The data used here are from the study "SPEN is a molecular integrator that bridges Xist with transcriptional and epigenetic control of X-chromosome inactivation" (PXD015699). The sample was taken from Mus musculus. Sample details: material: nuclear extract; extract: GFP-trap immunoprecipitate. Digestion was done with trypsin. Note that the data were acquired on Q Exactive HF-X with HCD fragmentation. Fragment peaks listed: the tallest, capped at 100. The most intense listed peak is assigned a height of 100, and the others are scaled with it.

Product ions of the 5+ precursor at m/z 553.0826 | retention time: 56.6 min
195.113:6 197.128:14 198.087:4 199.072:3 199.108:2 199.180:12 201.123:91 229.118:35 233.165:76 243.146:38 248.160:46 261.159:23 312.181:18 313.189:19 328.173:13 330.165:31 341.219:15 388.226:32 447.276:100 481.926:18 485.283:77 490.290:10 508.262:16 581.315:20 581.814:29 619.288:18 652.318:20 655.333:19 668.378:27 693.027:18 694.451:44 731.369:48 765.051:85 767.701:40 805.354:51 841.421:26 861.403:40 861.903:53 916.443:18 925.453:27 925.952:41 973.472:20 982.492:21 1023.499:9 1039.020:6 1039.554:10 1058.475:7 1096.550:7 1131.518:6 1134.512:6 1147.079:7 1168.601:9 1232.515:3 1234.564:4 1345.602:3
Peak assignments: 668.378: y5 | 1039.554: y8 | 1168.601: y9 | 481.926: y11^3+ | 916.443: y15^2+ | 973.472: y16^2+ | 261.159: b2 | 243.146: b2-18 | 233.165: a2 | 313.189: int(ALQ)
Rank 1: FLALQDKNSDADFKENEKFVQFK
Conf.: good
Modifications: none; Explained intensity: 18%; Cleavages seen: 7 of 22; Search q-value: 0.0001; Residues the ladder does not order: F1-L2, A3-K7, S9-D12, F13-K14, N16-K18, F19-K23